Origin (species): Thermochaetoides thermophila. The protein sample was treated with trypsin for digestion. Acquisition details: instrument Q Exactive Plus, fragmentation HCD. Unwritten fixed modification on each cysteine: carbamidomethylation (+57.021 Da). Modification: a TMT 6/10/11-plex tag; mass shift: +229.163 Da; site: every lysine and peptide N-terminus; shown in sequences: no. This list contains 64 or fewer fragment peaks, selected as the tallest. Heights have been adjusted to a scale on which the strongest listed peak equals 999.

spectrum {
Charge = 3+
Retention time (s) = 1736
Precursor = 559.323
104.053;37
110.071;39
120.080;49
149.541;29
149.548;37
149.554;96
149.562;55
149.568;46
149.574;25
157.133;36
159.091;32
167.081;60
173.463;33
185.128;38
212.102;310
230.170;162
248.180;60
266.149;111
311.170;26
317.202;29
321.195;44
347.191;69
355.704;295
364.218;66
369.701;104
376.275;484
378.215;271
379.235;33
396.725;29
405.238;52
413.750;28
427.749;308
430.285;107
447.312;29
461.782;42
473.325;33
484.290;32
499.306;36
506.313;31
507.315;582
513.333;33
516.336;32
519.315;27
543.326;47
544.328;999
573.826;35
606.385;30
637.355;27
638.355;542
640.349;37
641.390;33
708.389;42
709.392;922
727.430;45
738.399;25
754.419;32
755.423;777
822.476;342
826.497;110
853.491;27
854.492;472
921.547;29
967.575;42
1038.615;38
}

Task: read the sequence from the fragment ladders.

The precursor at m/z 559.323 with charge 3+ has a neutral mass of 1674.947 Da.

The y ladder begins at 19.018 (water plus a proton) and is read from the C-terminus:
y1 376.275: +357.257 = K(+229.16)
y2 507.315: +131.040 = M
y3 638.355: +131.040 = M
y4 709.392: +71.037 = A
y5 822.476: +113.084 = L/I
y6 921.547: +99.071 = V
Last y ion to MH+: 754.41 = an unassigned stretch

The b-ion series, read from the N-terminus, with a start of 1.007 (one proton):
b1 317.202: +316.195 = S with the terminal +229.16
b2 430.285: +113.083 = L/I
b3 544.328: +114.043 = N
b5 755.423: +211.095 = a gap consistent with N + P
b6 854.492: +99.069 = V
b7 967.575: +113.083 = L/I
b8 1038.615: +71.040 = A
Remaining mass between the last b ion and MH+ - H2O: 619.33 = an unassigned stretch

Combined: SLN[211.095]VLAMMK. These steps give only the mass of each gap. Read L as L or I.

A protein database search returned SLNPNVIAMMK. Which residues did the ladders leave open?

The gap of 211.095 is PN, calculated 211.096.
Total: 1674.957 Da calculated, 1674.947 Da from the precursor.

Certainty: 0.99
Peak labels:
imm. M: 104.05
internal IA-CO: 157.13
internal IA: 185.13
internal NP: 212.10
cleaved tag: 230.17
y3-NH3 2+: 311.17
b1: 317.20
y1: 376.28
y8 3+: 378.22
b2: 430.29
y2: 507.32
a3: 516.34
b3: 544.33
y3: 638.36
y4: 709.39
a5: 727.43
b5-NH3: 738.40
b5: 755.42
y5: 822.48
a6: 826.50
b6: 854.49
y6: 921.55
b7: 967.58
b8: 1038.62